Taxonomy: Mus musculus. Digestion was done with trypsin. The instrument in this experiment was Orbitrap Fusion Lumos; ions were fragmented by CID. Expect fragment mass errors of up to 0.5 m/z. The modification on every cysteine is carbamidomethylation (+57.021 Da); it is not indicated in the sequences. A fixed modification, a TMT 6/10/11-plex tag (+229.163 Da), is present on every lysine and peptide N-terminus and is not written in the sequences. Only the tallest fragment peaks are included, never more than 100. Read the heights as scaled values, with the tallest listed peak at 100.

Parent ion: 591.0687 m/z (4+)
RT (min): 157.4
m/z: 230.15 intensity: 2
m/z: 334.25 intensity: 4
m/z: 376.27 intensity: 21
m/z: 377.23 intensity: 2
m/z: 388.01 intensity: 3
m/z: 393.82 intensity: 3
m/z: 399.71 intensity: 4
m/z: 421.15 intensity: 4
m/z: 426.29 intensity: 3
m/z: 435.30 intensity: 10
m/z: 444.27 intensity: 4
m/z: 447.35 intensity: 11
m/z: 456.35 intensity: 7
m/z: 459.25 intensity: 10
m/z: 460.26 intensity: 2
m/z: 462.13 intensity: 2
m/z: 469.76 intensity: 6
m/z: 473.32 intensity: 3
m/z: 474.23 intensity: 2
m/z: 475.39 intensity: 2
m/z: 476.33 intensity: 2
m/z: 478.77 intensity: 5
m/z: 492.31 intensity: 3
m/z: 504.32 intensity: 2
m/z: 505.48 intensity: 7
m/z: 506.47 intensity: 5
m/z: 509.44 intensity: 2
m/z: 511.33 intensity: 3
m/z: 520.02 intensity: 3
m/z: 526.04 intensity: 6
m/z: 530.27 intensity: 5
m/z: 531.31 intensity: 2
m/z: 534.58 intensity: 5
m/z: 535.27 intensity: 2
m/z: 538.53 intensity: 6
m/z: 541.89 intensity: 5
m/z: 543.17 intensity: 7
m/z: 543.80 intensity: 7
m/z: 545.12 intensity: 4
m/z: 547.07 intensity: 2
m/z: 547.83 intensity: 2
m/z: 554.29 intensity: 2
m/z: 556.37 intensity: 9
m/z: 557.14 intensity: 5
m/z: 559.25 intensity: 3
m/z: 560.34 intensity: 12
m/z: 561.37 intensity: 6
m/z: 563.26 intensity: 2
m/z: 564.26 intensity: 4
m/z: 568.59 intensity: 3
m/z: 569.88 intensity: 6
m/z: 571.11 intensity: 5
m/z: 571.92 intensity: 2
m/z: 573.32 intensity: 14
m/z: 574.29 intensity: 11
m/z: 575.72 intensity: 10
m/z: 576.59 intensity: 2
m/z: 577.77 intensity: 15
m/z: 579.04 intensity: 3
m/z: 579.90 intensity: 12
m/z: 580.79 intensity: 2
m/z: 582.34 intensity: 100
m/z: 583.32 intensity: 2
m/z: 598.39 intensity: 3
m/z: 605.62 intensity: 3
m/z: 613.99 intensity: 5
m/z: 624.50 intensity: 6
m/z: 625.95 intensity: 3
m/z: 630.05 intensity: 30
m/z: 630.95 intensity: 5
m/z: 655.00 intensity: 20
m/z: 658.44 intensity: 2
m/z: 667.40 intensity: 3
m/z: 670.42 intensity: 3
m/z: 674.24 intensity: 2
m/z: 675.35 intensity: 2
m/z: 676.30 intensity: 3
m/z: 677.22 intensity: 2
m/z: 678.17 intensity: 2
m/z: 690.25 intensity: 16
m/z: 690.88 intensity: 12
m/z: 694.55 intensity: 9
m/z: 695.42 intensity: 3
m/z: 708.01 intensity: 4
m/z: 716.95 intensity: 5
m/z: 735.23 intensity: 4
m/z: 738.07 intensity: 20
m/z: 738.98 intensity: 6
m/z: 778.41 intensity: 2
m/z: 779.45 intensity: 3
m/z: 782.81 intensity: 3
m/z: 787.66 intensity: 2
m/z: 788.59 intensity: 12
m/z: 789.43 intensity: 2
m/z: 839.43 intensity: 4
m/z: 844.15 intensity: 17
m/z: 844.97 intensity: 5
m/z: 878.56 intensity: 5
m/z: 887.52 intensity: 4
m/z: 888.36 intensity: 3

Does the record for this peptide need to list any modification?
No reportable modification.

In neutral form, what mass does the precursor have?
Evaluating 4 × (m/z − 1.00728) gives 2360.246 Da.

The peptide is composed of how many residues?
18 residues.

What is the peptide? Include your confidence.
TGAEPTTSEFTVLMHGPK
Assignment confidence: almost certain, 99%

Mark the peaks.
376.27,y1 +K
473.32,y2 +P
530.27,y3 +G
556.37,y8++
630.05,y9++ +F
694.55,y10++ +E
738.07,y11++ +S
788.59,y12++ +T
459.25,b3 +TGA
560.34,a4
377.23,y1 13C
460.26,b3 13C
531.31,y3 13C

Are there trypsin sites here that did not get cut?
It has none.

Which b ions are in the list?
b3.

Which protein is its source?
Sarcalumenin (Srl, Q7TQ48), residues 124 to 141.

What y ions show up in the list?
y1, y2, y3, y8, y9, y10, y11 and y12.